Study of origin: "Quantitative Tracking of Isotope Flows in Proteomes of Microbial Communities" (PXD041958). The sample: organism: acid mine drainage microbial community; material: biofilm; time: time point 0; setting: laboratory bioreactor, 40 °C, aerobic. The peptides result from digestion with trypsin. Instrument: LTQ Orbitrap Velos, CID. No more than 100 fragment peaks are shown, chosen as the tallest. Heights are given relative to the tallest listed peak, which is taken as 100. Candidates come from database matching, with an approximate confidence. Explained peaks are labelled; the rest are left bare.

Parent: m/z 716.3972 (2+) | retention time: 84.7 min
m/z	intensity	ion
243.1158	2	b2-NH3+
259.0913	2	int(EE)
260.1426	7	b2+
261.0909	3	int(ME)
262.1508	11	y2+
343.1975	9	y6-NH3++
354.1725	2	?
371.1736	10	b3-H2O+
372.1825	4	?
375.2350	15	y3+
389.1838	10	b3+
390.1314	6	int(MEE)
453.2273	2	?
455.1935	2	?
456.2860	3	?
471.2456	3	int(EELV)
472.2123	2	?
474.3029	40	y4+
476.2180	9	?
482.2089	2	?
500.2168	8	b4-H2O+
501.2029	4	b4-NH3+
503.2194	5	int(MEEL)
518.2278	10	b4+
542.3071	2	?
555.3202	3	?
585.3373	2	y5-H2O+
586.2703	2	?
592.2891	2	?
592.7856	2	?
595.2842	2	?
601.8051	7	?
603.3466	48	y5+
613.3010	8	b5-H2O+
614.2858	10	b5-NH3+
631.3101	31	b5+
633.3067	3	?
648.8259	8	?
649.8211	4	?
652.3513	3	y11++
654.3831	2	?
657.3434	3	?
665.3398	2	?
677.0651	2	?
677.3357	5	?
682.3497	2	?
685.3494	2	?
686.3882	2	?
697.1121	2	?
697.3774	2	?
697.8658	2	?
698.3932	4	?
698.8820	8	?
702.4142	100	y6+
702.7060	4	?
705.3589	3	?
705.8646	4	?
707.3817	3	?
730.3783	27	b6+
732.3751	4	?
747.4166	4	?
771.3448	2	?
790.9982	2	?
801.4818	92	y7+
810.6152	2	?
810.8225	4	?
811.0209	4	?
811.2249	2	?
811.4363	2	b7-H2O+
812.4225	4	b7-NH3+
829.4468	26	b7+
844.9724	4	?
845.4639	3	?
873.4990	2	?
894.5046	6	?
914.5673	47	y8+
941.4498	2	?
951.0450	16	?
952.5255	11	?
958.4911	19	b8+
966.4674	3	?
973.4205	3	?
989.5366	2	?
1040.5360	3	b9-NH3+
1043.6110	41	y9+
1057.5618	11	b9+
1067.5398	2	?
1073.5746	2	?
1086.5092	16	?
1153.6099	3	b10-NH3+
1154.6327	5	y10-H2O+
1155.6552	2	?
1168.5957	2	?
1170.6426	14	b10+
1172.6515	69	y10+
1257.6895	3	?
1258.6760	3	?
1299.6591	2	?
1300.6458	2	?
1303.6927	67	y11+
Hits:
* KMEELVVEVLSR, 0.99
Chemical formula: C62H110N16O20S
Mass error: -0.3 ppm
Residues the ladder does not order: S11-R12